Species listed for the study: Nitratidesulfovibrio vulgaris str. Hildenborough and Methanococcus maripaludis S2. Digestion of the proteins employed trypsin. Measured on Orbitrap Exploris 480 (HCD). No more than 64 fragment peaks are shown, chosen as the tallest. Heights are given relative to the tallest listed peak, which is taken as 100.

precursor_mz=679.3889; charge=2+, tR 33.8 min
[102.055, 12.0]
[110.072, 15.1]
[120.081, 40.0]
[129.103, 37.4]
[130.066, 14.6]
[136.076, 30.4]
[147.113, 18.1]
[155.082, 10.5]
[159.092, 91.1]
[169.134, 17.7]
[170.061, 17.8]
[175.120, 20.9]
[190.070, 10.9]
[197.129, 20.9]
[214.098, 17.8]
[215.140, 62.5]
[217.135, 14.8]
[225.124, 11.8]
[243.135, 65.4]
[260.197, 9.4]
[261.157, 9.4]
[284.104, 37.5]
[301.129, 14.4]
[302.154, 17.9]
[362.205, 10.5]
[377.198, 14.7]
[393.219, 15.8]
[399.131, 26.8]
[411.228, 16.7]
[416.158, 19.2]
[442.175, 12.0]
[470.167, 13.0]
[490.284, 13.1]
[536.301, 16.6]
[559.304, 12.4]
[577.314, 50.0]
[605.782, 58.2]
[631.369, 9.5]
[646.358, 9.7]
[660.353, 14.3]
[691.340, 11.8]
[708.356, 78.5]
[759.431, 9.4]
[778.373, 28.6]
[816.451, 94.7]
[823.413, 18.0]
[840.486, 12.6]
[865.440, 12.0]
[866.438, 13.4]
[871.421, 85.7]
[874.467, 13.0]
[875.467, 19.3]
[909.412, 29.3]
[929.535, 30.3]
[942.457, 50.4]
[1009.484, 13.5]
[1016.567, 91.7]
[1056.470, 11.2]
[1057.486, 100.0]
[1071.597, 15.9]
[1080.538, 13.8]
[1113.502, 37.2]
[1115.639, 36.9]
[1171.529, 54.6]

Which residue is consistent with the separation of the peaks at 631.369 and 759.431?
The separation is 128.062, consistent with glutamine (Q) at residue mass 128.059.

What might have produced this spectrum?
ELVSLGQELELK
P(correct): 0.99

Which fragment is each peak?
102.055 a1 | 129.103 y1-18 | 147.113 y1 | 215.140 a2 | 225.124 b2-18 | 243.135 b2 | 260.197 y2 | 411.228 b4-18 | 631.369 y5 | 759.431 y6 | 816.451 y7 | 929.535 y8 | 1016.567 y9 | 1115.639 y10
Probable co-eluting peptide: WNDAYMSLMAR, 2+, precursor 679.31. Ions: 175.120 y1 | 301.129 b2 | 377.198 y3 | 416.158 b3 | 490.284 y4 | 577.314 y5 | 708.356 y6 | 871.421 y7 | 942.457 y8 | 1057.486 y9 | 1171.529 y10